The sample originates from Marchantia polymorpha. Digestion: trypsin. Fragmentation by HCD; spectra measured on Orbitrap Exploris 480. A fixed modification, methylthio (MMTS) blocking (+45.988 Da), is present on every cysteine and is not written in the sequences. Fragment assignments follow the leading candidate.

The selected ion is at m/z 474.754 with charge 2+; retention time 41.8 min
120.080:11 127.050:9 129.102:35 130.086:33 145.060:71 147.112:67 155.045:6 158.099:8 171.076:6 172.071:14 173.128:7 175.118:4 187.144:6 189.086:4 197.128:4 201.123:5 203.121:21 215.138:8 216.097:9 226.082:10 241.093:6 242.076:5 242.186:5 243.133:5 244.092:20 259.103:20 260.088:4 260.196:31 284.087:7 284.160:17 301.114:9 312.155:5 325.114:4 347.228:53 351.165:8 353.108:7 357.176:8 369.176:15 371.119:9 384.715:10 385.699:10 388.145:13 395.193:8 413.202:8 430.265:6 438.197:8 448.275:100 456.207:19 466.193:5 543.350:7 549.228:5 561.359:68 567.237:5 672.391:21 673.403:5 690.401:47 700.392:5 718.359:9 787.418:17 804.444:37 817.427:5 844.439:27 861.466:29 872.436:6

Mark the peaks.
448.275 y4+; 145.060 b2+; 561.359 y5+; 147.112 y1+; 347.228 y3+; 690.401 y6+; 804.444 y7+; 129.102 y1-H2O+; 130.086 y1-NH3+; 260.196 y2+; 861.466 y8+; 844.439 y8-NH3+; 672.391 y6-H2O+; 259.103 b3+; 244.092 internal NE; 787.418 y7-NH3+; 172.071 internal GN; 388.145 b4+; 226.082 internal NE-H2O; 216.097 internal NE-CO; 301.114 internal GNE; 127.050 b2-H2O+; 371.119 b4-NH3+; 215.138 internal LT; 357.176 internal NEL; 173.128 internal SL-CO; 543.350 y5-H2O+; 430.265 y4-H2O+; 187.144 internal LT-CO; 241.093 b3-H2O+; 171.076 internal TS-H2O; 242.076 b3-NH3+; 201.123 internal SL; 242.186 y2-H2O+; 243.133 internal EL; 189.086 internal TS; 197.128 internal LT-H2O

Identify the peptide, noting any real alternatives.
SGNELTSLK [almost certain]

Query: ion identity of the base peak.
The peak at m/z 448.275 belongs to y4+, i.e. the last 4 residues (TSLK), charge 1+.

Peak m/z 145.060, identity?
Assignment for m/z 145.060: b2+, i.e. the first 2 residues (SG), charge 1+.

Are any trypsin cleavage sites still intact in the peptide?
There are none.

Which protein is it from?
Histidine kinase/HSP90-like ATPase domain-containing protein (AXG93_4689s1050, A0A176WK91), residues 445 to 453.